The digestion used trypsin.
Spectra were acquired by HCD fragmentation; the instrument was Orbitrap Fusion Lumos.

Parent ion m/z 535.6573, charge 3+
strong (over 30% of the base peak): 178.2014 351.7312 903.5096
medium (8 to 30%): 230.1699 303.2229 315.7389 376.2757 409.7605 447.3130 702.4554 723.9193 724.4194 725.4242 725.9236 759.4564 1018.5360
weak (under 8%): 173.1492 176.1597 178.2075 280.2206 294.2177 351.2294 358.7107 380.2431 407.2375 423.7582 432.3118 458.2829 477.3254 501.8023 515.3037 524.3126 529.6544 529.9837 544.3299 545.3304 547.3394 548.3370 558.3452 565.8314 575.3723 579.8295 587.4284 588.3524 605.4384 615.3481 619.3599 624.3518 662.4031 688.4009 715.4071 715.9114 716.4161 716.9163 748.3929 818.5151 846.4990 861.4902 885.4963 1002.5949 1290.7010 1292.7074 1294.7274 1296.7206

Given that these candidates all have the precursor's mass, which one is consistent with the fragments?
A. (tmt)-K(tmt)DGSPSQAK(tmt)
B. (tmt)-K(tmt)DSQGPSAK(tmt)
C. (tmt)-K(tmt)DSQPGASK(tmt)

Selected: A, (tmt)-K(tmt)DGSPSQAK(tmt).

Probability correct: 99%
Peak annotations: y1 = 376.28; y2 = 447.31; y3 = 575.37; y4 = 662.40; y5 = 759.46; y7 = 903.51; y8 = 1018.54; b1 = 587.43; b1++ = 294.22; b2 = 702.46; b2++ = 351.73; b3++ = 380.24; b4++ = 423.76; b7++ = 579.83; b8++ = 615.35; y3-NH3 = 558.35; y7-H2O = 885.50; precursor-H2O+++ = 529.65; precursor-NH3+++ = 529.98; intact tag = 230.17